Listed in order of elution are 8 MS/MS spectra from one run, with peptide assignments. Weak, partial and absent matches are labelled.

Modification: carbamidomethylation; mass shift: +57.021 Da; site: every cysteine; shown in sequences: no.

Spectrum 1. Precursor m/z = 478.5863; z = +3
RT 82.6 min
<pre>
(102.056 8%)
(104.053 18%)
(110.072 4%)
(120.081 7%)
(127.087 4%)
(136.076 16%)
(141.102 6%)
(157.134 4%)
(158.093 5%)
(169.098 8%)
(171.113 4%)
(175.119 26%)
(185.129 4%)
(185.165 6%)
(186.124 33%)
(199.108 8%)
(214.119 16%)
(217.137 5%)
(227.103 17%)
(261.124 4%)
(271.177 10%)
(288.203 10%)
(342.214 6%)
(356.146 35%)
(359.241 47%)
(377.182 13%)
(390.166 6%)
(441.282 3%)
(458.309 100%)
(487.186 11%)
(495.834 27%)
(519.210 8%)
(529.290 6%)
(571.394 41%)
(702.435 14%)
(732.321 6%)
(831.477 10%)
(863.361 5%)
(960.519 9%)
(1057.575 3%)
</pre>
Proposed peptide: NVYPEEMIVALR
Probability: 99%
Alternative assignments: none
Modifications: none | Precursor error: -1.0 ppm | From protein: Regulation of nuclear pre-mRNA domain-containing protein 2 (RPRD2, Q5VT52) | Location: 131-142
Fragment annotation:
<pre>
(102.056 8%) imm(E)
(104.053 18%) imm(M)
(110.072 4%) ?
(120.081 7%) ?
(127.087 4%) ?
(136.076 16%) imm(Y)
(141.102 6%) ?
(157.134 4%) internal-AL-CO
(158.093 5%) y1-NH3
(169.098 8%) ?
(171.113 4%) internal-VA
(175.119 26%) y1
(185.129 4%) internal-AL
(185.165 6%) ?
(186.124 33%) a2
(199.108 8%) internal-PE-CO
(214.119 16%) b2
(217.137 5%) ?
(227.103 17%) internal-PE
(261.124 4%) internal-YP
(271.177 10%) y2-NH3
(288.203 10%) y2
(342.214 6%) y3-NH3
(356.146 35%) internal-PEE
(359.241 47%) y3
(377.182 13%) b3
(390.166 6%) internal-YPE
(441.282 3%) y4-NH3
(458.309 100%) y4
(487.186 11%) internal-PEEM
(495.834 27%) ?
(519.210 8%) internal-YPEE
(529.290 6%) y9(2+)
(571.394 41%) y5
(702.435 14%) y6
(732.321 6%) b6
(831.477 10%) y7
(863.361 5%) b7
(960.519 9%) y8
(1057.575 3%) y9
</pre>

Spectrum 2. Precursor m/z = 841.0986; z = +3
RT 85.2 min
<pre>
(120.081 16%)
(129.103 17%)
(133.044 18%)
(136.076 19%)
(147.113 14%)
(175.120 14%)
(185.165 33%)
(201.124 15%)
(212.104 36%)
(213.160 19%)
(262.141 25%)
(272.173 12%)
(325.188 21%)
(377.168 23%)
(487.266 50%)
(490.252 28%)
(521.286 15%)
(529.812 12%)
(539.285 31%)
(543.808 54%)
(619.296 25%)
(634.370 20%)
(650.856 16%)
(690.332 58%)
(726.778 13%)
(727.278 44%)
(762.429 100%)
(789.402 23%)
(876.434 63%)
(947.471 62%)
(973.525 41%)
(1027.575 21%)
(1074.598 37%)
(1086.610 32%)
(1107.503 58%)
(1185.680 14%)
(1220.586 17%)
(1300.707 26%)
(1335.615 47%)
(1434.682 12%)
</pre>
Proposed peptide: IVNGHLQPNLVDLCASVAELDDK selected as M+1
Probability: 90%
Alternative assignments: none
Modifications: only the fixed ones | From protein: Nuclear pore complex protein Nup93 (NUP93, Q8N1F7) | Location: 196-218
Fragment annotation:
<pre>
(120.081 16%) ?
(129.103 17%) y1-H2O
(133.044 18%) imm(C(cam))
(136.076 19%) ?
(147.113 14%) y1
(175.120 14%) ?
(185.165 33%) a2
(201.124 15%) ?
(212.104 36%) internal-PN
(213.160 19%) b2
(262.141 25%) y2
(272.173 12%) ?
(325.188 21%) internal-PNL
(377.168 23%) y3
(487.266 50%) b9(2+)
(490.252 28%) y4
(521.286 15%) b5
(529.812 12%) ?
(539.285 31%) internal-PNLVD
(543.808 54%) b10(2+)
(619.296 25%) y5
(634.370 20%) b6
(650.856 16%) b12(2+)
(690.332 58%) y6
(726.778 13%) ?
(727.278 44%) ?
(762.429 100%) b7
(789.402 23%) y7
(876.434 63%) y8
(947.471 62%) y9
(973.525 41%) b9
(1027.575 21%) ?
(1074.598 37%) ?
(1086.610 32%) b10
(1107.503 58%) y10
(1185.680 14%) b11
(1220.586 17%) y11
(1300.707 26%) b12
(1335.615 47%) y12
(1434.682 12%) y13
</pre>

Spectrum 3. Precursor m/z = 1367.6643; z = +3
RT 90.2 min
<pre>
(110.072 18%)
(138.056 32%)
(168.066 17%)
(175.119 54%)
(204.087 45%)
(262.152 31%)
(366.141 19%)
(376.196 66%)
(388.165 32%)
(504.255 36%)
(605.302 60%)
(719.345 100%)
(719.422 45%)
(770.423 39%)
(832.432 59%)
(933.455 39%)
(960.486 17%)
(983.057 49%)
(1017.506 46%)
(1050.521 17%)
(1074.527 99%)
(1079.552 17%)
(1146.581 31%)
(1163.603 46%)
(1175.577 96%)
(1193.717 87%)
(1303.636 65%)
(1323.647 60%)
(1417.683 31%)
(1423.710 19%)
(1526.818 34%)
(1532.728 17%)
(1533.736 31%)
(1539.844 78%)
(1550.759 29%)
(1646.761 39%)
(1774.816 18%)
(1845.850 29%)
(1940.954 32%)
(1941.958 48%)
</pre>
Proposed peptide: QLQHIVSDEICVQVTDLYLAENNNGATGGQLNTQNSR selected as M+1
Probability: 90%
Alternative assignments: none
Modifications: only the fixed ones | From protein: Paired amphipathic helix protein Sin3a (SIN3A, Q96ST3) | Location: 1007-1043
Fragment annotation:
<pre>
(110.072 18%) imm(H)
(138.056 32%) ?
(168.066 17%) ?
(175.119 54%) y1
(204.087 45%) ?
(262.152 31%) y2
(366.141 19%) ?
(376.196 66%) y3
(388.165 32%) internal-CVQ
(504.255 36%) y4
(605.302 60%) y5
(719.345 100%) y6
(719.422 45%) b6
(770.423 39%) ?
(832.432 59%) y7
(933.455 39%) b16(2+)
(960.486 17%) y8
(983.057 49%) ?
(1017.506 46%) y9
(1050.521 17%) b9
(1074.527 99%) y10
(1079.552 17%) ?
(1146.581 31%) b10-NH3
(1163.603 46%) b10
(1175.577 96%) y11
(1193.717 87%) ?
(1303.636 65%) y13
(1323.647 60%) b11
(1417.683 31%) y14
(1423.710 19%) ?
(1526.818 34%) ?
(1532.728 17%) ?
(1533.736 31%) b13-NH3
(1539.844 78%) ?
(1550.759 29%) b13
(1646.761 39%) ?
(1774.816 18%) y17
(1845.850 29%) y18
(1940.954 32%) ?
(1941.958 48%) ?
</pre>

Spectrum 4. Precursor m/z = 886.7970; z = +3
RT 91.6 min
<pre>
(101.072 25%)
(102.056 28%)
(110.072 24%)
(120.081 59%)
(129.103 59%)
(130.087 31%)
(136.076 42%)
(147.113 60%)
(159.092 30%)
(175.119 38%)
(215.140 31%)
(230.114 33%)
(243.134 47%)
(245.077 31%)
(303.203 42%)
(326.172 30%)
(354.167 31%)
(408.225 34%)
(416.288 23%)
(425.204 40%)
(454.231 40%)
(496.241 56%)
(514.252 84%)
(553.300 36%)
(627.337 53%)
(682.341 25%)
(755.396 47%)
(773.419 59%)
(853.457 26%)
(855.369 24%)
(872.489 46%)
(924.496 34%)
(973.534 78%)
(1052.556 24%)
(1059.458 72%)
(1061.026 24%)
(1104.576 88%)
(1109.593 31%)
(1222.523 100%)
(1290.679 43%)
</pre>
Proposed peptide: ELEAAIQPDTSLVSVMTVNNEIGVK selected as M+1
Probability: 90%
Alternative assignments: none
Modifications: none | From protein: Cysteine desulfurase (NFS1, Q9Y697) | Location: 188-212
Fragment annotation:
<pre>
(101.072 25%) imm(Q)
(102.056 28%) a1
(110.072 24%) ?
(120.081 59%) ?
(129.103 59%) y1-H2O
(130.087 31%) y1-NH3
(136.076 42%) ?
(147.113 60%) y1
(159.092 30%) ?
(175.119 38%) ?
(215.140 31%) a2
(230.114 33%) ?
(243.134 47%) b2
(245.077 31%) ?
(303.203 42%) y3
(326.172 30%) ?
(354.167 31%) b3-H2O
(408.225 34%) ?
(416.288 23%) y4
(425.204 40%) b4-H2O
(454.231 40%) internal-IQPD
(496.241 56%) b5-H2O
(514.252 84%) b5
(553.300 36%) ?
(627.337 53%) b6
(682.341 25%) ?
(755.396 47%) b7
(773.419 59%) y7
(853.457 26%) ?
(855.369 24%) ?
(872.489 46%) y8
(924.496 34%) ?
(973.534 78%) y9
(1052.556 24%) ?
(1059.458 72%) ?
(1061.026 24%) ?
(1104.576 88%) y10
(1109.593 31%) ?
(1222.523 100%) ?
(1290.679 43%) y12
</pre>

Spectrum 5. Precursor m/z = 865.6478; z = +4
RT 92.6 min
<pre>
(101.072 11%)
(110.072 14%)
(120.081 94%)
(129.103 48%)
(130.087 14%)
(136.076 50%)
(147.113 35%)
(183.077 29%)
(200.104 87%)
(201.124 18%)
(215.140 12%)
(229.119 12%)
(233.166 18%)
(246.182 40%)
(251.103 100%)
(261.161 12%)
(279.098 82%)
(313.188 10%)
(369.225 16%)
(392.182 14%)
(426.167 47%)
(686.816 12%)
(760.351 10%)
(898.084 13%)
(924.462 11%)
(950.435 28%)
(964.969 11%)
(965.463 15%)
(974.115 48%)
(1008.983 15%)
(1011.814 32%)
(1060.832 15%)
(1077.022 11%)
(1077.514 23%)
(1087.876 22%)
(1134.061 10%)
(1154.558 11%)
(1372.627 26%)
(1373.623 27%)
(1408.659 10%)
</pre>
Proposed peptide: DYFLASASCHQEAVEQTIMALQMDRDSDVK selected as M+1
Probability: 60%
Alternative assignments: none
Fragment annotation:
<pre>
(101.072 11%) imm(Q)
(110.072 14%) imm(H)
(120.081 94%) imm(F)
(129.103 48%) y1-H2O
(130.087 14%) y1-NH3
(136.076 50%) imm(Y)
(147.113 35%) y1
(183.077 29%) ?
(200.104 87%) ?
(201.124 18%) internal-VE-CO
(215.140 12%) internal-TI
(229.119 12%) internal-VE
(233.166 18%) internal-FL-CO
(246.182 40%) y2
(251.103 100%) a2
(261.161 12%) internal-FL
(279.098 82%) b2
(313.188 10%) internal-ALQ
(369.225 16%) ?
(392.182 14%) ?
(426.167 47%) b3
(686.816 12%) ?
(760.351 10%) ?
(898.084 13%) ?
(924.462 11%) ?
(950.435 28%) y25(3+)
(964.969 11%) ?
(965.463 15%) ?
(974.115 48%) y26(3+)
(1008.983 15%) ?
(1011.814 32%) y27(3+)
(1060.832 15%) y28(3+)
(1077.022 11%) ?
(1077.514 23%) ?
(1087.876 22%) ?
(1134.061 10%) ?
(1154.558 11%) ?
(1372.627 26%) y24-H2O(2+)
(1373.623 27%) ?
(1408.659 10%) y12
</pre>

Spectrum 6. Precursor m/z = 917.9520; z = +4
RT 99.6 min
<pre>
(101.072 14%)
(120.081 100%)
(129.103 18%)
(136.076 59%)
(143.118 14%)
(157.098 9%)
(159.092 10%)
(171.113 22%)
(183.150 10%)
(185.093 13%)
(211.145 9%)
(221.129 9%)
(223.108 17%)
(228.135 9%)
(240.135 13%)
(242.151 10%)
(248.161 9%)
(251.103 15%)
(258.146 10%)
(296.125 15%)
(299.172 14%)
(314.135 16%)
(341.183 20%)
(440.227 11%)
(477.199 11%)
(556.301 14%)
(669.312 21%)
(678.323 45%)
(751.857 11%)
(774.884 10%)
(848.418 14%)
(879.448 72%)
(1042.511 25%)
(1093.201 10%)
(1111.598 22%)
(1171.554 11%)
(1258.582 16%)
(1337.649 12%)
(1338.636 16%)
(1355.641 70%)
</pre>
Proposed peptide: YSSTEIVEGTRDPLFLTGVTFPSEYPIYEETK
Probability: 90%
Alternative assignments: none
Modifications: none | Precursor error: -0.9 ppm | From protein: Inositol polyphosphate 4-phosphatase type II (INPP4B, O15327) | Location: 78-109
Fragment annotation:
<pre>
(101.072 14%) ?
(120.081 100%) imm(F)
(129.103 18%) y1-H2O
(136.076 59%) imm(Y)
(143.118 14%) ?
(157.098 9%) internal-GV
(159.092 10%) ?
(171.113 22%) ?
(183.150 10%) internal-PL-CO
(185.093 13%) internal-PS
(211.145 9%) internal-PL
(221.129 9%) ?
(223.108 17%) a2
(228.135 9%) ?
(240.135 13%) internal-TGV-H2O
(242.151 10%) ?
(248.161 9%) y2
(251.103 15%) b2
(258.146 10%) internal-TGV
(296.125 15%) internal-PSE-H2O
(299.172 14%) ?
(314.135 16%) internal-PSE
(341.183 20%) ?
(440.227 11%) y7(2+)
(477.199 11%) internal-PSEY
(556.301 14%) ?
(669.312 21%) y5
(678.323 45%) y11(2+)
(751.857 11%) y12(2+)
(774.884 10%) b14(2+)
(848.418 14%) b15(2+)
(879.448 72%) y7
(1042.511 25%) y8
(1093.201 10%) ?
(1111.598 22%) ?
(1171.554 11%) y9
(1258.582 16%) y10
(1337.649 12%) ?
(1338.636 16%) ?
(1355.641 70%) y11
</pre>

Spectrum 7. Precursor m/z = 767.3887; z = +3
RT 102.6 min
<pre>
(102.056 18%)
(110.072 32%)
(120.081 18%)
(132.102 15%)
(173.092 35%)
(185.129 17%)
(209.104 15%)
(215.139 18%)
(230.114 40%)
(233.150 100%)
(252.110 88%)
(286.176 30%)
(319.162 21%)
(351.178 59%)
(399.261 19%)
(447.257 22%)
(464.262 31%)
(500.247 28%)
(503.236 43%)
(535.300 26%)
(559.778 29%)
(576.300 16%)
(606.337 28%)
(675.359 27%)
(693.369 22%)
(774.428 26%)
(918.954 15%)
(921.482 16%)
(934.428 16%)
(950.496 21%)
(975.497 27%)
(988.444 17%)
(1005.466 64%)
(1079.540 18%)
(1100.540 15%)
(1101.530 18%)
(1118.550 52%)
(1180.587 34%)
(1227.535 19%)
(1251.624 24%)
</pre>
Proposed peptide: (carb)-AHVLAASVEQATENFLEKGDK
Probability: 99%
Alternative assignments: none
Modifications: carbamylation on the N-terminus | Precursor error: -0.1 ppm | From protein: Catenin alpha-1 (CTNNA1, P35221) | Location: 58-78
Fragment annotation:
<pre>
(102.056 18%) imm(E)
(110.072 32%) imm(H)
(120.081 18%) imm(F)
(132.102 15%) ?
(173.092 35%) internal-AT
(185.129 17%) internal-LA
(209.104 15%) ?
(215.139 18%) ?
(230.114 40%) internal-AAS
(233.150 100%) ?
(252.110 88%) b2
(286.176 30%) ?
(319.162 21%) y3
(351.178 59%) b3
(399.261 19%) ?
(447.257 22%) y4
(464.262 31%) b4
(500.247 28%) ?
(503.236 43%) ?
(535.300 26%) b5
(559.778 29%) ?
(576.300 16%) y5
(606.337 28%) b6
(675.359 27%) b7-H2O
(693.369 22%) b7
(774.428 26%) b8-H2O
(918.954 15%) y17(2+)
(921.482 16%) b9
(934.428 16%) ?
(950.496 21%) y8
(975.497 27%) y18(2+)
(988.444 17%) ?
(1005.466 64%) ?
(1079.540 18%) y9
(1100.540 15%) ?
(1101.530 18%) ?
(1118.550 52%) ?
(1180.587 34%) y10
(1227.535 19%) ?
(1251.624 24%) y11
</pre>

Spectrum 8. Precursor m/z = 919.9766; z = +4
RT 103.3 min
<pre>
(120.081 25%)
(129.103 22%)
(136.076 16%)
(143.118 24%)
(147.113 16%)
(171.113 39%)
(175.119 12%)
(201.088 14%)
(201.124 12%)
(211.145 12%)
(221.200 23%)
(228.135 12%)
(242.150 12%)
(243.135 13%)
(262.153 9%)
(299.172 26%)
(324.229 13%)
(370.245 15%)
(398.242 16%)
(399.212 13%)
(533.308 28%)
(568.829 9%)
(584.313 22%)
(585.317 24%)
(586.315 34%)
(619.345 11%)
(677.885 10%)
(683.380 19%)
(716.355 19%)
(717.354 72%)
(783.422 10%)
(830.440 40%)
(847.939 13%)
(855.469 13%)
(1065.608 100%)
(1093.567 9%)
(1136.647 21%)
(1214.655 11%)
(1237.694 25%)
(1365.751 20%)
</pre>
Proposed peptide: VAAGVLCELAQDK(carb)EAAEAIEAEGATAPLTELLHSR
Probability: 85%
Alternative assignments: none
Modifications: carbamylation on K13 | Precursor error: +9.8 ppm | From protein: Catenin beta-1 (CTNNB1, P35222) | Location: 613-647
Fragment annotation:
<pre>
(120.081 25%) ?
(129.103 22%) ?
(136.076 16%) ?
(143.118 24%) a2
(147.113 16%) ?
(171.113 39%) b2
(175.119 12%) y1
(201.088 14%) internal-EA
(201.124 12%) ?
(211.145 12%) internal-PL
(221.200 23%) ?
(228.135 12%) internal-AGV
(242.150 12%) b3
(243.135 13%) internal-EL
(262.153 9%) y2
(299.172 26%) b4
(324.229 13%) ?
(370.245 15%) a5
(398.242 16%) b5
(399.212 13%) y3
(533.308 28%) y9(2+)
(568.829 9%) y10(2+)
(584.313 22%) ?
(585.317 24%) ?
(586.315 34%) ?
(619.345 11%) y11(2+)
(677.885 10%) ?
(683.380 19%) y13(2+)
(716.355 19%) ?
(717.354 72%) ?
(783.422 10%) y15(2+)
(830.440 40%) ?
(847.939 13%) y16(2+)
(855.469 13%) y7
(1065.608 100%) y9
(1093.567 9%) ?
(1136.647 21%) y10
(1214.655 11%) ?
(1237.694 25%) y11
(1365.751 20%) y13
</pre>

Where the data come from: Taxonomy: Homo sapiens. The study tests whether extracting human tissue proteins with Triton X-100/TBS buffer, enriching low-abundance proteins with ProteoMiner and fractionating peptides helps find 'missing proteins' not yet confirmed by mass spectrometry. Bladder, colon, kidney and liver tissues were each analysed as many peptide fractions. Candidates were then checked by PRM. The protease here was trypsin. The peptide ions were fragmented by HCD.